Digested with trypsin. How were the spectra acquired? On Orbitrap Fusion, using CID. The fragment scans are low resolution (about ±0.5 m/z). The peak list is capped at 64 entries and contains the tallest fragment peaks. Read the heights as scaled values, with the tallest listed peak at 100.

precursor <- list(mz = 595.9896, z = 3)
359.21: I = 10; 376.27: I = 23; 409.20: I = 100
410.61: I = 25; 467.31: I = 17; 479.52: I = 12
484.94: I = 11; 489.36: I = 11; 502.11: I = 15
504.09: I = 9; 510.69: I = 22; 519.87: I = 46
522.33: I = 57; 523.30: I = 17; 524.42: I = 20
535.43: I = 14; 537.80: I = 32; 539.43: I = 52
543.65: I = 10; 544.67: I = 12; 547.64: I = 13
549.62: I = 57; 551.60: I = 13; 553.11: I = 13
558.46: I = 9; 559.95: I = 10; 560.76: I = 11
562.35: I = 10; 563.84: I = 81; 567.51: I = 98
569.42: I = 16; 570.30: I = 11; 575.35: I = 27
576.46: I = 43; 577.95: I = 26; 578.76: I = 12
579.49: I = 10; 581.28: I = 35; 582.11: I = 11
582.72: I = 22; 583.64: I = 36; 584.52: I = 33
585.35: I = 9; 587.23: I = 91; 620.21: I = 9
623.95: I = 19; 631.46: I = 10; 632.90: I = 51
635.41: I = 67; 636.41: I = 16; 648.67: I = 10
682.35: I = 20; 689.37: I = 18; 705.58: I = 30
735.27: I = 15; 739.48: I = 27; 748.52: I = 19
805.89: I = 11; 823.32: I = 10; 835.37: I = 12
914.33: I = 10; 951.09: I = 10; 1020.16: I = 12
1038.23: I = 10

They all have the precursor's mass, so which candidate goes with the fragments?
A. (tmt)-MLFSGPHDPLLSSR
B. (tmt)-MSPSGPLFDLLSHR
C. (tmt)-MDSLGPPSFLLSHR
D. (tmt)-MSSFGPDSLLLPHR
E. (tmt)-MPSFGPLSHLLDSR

Answer: D
The b and y ions that match come to 3 for A, 3 for B, 0 for C, 12 for D and 3 for E.

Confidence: very strong, 99%
Assignments:
- y3, 409.20
- b8²⁺, 519.87
- y4, 522.33
- y4 M+1, 523.30
- y9²⁺, 524.42
- y10²⁺, 553.11
- b9-H2O²⁺, 567.51
- b9²⁺, 576.46
- b10-H2O²⁺, 623.95
- b10²⁺, 632.90
- y5, 635.41
- y5 M+1, 636.41
- b4, 682.35
- b11²⁺, 689.37
- y6, 748.52